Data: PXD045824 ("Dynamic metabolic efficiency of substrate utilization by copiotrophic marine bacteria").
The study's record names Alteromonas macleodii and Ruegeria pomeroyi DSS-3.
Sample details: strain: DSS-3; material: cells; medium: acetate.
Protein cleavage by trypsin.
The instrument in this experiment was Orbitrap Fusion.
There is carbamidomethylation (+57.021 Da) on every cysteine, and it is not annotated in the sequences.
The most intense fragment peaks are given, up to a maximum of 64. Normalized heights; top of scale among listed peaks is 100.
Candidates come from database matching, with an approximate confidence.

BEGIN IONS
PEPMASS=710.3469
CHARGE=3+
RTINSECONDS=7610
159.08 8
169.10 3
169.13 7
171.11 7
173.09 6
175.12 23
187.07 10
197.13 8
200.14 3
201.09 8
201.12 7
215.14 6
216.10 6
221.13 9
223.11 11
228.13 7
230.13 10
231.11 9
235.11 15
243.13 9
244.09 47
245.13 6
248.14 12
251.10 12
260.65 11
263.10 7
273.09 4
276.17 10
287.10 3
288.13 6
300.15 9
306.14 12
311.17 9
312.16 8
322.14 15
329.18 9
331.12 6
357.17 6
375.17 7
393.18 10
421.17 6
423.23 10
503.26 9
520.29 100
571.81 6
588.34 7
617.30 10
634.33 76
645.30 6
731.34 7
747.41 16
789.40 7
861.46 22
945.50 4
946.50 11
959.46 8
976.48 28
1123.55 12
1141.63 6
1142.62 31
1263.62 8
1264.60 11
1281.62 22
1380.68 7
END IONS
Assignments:
* 175.12 = y1
* 276.17 = y2
* 423.23 = y3
* 520.29 = y4
* 260.65 = y4++
* 634.33 = y5
* 747.41 = y6
* 861.46 = y7
* 976.48 = y8
* 1123.55 = y9
* 1281.62 = y11
* 1380.68 = y12
* 244.09 = b3
* 357.17 = b4
* 503.26 = y4-NH3
* 617.30 = y5-NH3
* 959.46 = y8-NH3
* 1263.62 = y11-H2O
* 1264.60 = y11-NH3
* 731.34 = b8-H2O
* 216.10 = a3
* 329.18 = a4
* 159.08 = internal GT
* 171.11 = internal AV
* 187.07 = internal GE
* 200.14 = internal NL-CO
* 201.12 = internal LS
* 215.14 = internal EL-CO
* 223.11 = internal SY-CO
* 228.13 = internal NL
* 235.11 = internal YA
* 243.13 = internal EL
* 245.13 = internal PF
* 251.10 = internal SY
* 263.10 = internal FD
* 300.15 = internal GEL
* 306.14 = internal YAA
* 322.14 = internal SYA
* 393.18 = internal SYAA
* 421.17 = internal GTFD
Possible identities:
* GGELSYAAVGTFDNLNPFTR - 0.99
Molecular formula: C95H141N25O31 | Theoretical neutral mass: 2128.0225 Da | Mass error: -1.7 ppm | Explained intensity: 76% | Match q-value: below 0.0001 | Protein: Oligopeptide/dipeptide uptake family ABC transporter, periplasmic substrate-binding protein (yejA, Q5LMM6) | Observed mass: 2128.019 Da | Order taken from the database: G1-E3, S5-A8, G10-T11